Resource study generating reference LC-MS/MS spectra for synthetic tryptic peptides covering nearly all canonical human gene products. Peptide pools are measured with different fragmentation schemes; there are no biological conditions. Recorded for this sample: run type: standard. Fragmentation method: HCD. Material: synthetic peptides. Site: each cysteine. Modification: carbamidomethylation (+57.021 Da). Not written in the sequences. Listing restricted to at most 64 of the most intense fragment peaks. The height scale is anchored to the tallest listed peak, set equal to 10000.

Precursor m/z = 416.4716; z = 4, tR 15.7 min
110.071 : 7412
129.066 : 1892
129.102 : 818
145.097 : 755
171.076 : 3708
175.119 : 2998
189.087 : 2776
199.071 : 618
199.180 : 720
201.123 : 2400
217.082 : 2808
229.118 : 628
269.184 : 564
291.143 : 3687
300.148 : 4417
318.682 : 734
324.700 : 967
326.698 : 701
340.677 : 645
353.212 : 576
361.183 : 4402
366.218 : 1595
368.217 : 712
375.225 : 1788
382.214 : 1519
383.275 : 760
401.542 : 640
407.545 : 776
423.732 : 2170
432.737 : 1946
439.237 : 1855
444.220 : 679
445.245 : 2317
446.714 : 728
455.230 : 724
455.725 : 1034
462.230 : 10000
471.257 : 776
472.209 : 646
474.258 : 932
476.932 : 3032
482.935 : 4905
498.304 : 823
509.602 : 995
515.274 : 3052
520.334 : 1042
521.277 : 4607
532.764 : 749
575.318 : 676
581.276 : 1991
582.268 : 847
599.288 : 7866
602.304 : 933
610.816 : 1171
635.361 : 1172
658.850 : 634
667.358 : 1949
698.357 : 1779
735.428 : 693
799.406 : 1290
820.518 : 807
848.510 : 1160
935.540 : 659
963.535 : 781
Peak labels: 175.12 [y1]; 361.18 [y3]; 462.23 [y4]; 599.29 [y5]; 300.15 [y5 2+]; 698.36 [y6]; 799.41 [y7]; 532.76 [y9 2+]; 610.82 [y10 2+]; 407.55 [y10 3+]; 667.36 [y11 2+]; 445.25 [y11 3+]; 482.94 [y12 3+]; 521.28 [y13 3+]; 217.08 [b2]; 432.74 [b7 2+]; 444.22 [y4-H2O]; 581.28 [y5-H2O]; 582.27 [y5-NH3]; 291.14 [y5-H2O 2+]; 340.68 [y6-H2O 2+]; 455.23 [y8-H2O 2+]; 455.73 [y8-NH3 2+]; 602.30 [y10-NH3 2+]; 658.85 [y11-NH3 2+]; 199.07 [b2-H2O]; 423.73 [b7-H2O 2+]; 474.26 [b8-H2O 2+]; 189.09 [a2]; 201.12 [int(TV)]; 229.12 [int(DL)]; 383.28 [int(LIR)]; 498.30 [int(DLIR)]; 520.33 [int(LIRH)]; 110.07 [imm(H)]
Proposed sequence: TDLIRHQTVHTGER [0.99]
Elemental formula: C69H115N25O23 | Theoretical neutral mass: 1661.8598 Da | Matched intensity: 71% | Bond coverage: 11 of 13